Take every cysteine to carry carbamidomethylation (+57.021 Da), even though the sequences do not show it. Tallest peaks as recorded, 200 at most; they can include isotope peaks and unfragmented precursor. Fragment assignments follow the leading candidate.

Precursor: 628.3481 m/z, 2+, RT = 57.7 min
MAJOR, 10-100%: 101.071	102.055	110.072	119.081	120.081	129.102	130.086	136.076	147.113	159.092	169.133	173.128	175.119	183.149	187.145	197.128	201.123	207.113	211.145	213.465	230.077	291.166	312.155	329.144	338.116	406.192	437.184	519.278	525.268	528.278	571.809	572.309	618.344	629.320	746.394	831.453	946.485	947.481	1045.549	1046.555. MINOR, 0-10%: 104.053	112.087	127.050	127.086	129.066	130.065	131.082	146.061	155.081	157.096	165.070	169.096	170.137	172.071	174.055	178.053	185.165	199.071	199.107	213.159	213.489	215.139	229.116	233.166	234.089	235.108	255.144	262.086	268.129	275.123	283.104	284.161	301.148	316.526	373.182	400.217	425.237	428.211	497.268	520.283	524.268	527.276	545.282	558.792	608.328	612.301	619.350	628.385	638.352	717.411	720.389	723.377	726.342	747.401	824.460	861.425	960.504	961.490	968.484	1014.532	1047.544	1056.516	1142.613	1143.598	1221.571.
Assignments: 147.113: y1 | 291.166: y3 | 406.192: y4 | 519.278: y5 | 618.344: y6 | 717.411: y7 | 831.453: y8 | 946.485: y9 | 1045.549: y10 | 1142.613: y11 | 571.809: y11 2+ | 211.145: b2 | 425.237: b4 | 638.352: b6 | 129.102: y1-H2O | 130.086: y1-NH3 | 720.389: b7-NH3 | 183.149: a2 | 312.155: internal-PVD | 329.144: internal-VDN | 428.211: internal-VDNV | 525.268: internal-PVDNV | 520.283: y5 isotope | 572.309: y11 2+ isotope | 619.350: y6 isotope | 947.481: y9 isotope | 1046.555: y10 isotope
Sequence: LPVDNVVLDGSK (confidence 99%)
Modifications: none
Elemental formula: C55H94N14O19
Calculated monoisotopic mass: 1254.6820 Da
Precursor mass error: -0.3 ppm
Backbone bonds with an ion: 10 of 11
Observed mass: 1254.682 Da
Order not shown by the fragments: G10-S11

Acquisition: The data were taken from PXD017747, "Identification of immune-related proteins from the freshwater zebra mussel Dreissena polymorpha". The material is from Dreissena polymorpha. Digestion of the proteins employed trypsin. Instrument: Q Exactive HF.